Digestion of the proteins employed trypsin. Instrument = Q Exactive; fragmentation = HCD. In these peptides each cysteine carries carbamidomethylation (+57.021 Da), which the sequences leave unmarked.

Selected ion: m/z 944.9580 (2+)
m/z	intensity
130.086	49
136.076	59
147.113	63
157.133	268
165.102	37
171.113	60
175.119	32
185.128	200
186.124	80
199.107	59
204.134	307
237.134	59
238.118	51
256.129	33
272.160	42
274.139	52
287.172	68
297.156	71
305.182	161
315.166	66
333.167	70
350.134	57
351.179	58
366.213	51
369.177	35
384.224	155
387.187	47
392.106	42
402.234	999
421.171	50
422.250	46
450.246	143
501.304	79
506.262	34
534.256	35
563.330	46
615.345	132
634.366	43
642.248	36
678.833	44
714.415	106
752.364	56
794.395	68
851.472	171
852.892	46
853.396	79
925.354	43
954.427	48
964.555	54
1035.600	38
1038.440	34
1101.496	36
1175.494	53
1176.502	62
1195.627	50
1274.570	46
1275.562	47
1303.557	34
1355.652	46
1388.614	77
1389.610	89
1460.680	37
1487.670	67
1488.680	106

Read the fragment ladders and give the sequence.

Neutral precursor mass: 1887.901 Da, from m/z 944.9580 at charge 2+.

For the y series, read from the C-terminus and start from water plus a proton (19.018):
y1 147.113: +128.095 = K
y2 204.134: +57.021 = G
y3 305.182: +101.048 = T
y4 402.234: +97.052 = P
y5 501.304: +99.070 = V
y6 615.345: +114.041 = N
y7 714.415: +99.070 = V
y8 851.472: +137.057 = H
y9 964.555: +113.083 = L/I
y10 1035.600: +71.045 = A
y11 1195.627: +160.027 = C(+57.02)
y12 1355.652: +160.025 = C(+57.02)
Intact peptide (MH+) less the final y ion: 533.26 = residues not identified by this step

b ladder, starting at 1.007 for a proton, read from the N-terminus:
b2 185.128: +184.121 = tentatively A + L/I, order unknown
b3 272.160: +87.032 = S
b4 387.187: +115.027 = D
b5 534.256: +147.069 = F
b(n) 925.354: +391.098 = residues not identified by this step
b(n) 1038.440: +113.086 = L/I
b(n) 1175.494: +137.054 = H
b(n) 1274.570: +99.076 = V
b(n) 1388.614: +114.044 = N
b(n) 1487.670: +99.056 = V

These steps get as far as [gap 184.121]SDFCCALHVNVPTGK, leaving the gaps open. Leu and Ile weigh the same, so both are written L.

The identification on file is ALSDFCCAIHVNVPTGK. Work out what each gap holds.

The gap of 184.121 is AL, calculated 184.121.
Whole peptide: calculated 1887.897 Da, measured 1887.901.

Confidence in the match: firm, 99%
Fragment matches: y1 (147.11), y2 (204.13), y3 (305.18), y4 (402.23), y5 (501.30), y6 (615.35), y7 (714.42), y8 (851.47), y9 (964.56), y10 (1035.60), y11 (1195.63), y12 (1355.65), y15++ (852.89), b2 (185.13), b3 (272.16), b4 (387.19), b5 (534.26), b8 (925.35), b9 (1038.44), b10 (1175.49), b11 (1274.57), b12 (1388.61), b13 (1487.67), y1-NH3 (130.09), y2-H2O (186.12), y3-H2O (287.17), y4-H2O (384.22), b4-H2O (369.18), a2 (157.13), a5 (506.26), int. PT-CO (171.11), int. PT (199.11), int. HV (237.13), int. PTG-H2O (238.12), int. PTG (256.13), int. SDF (350.13), int. HVN (351.18), int. CCA (392.11), int. HVNV (450.25), y15++ M+1 (853.40), b10 M+1 (1176.50), b11 M+1 (1275.56), b12 M+1 (1389.61), b13 M+1 (1488.68)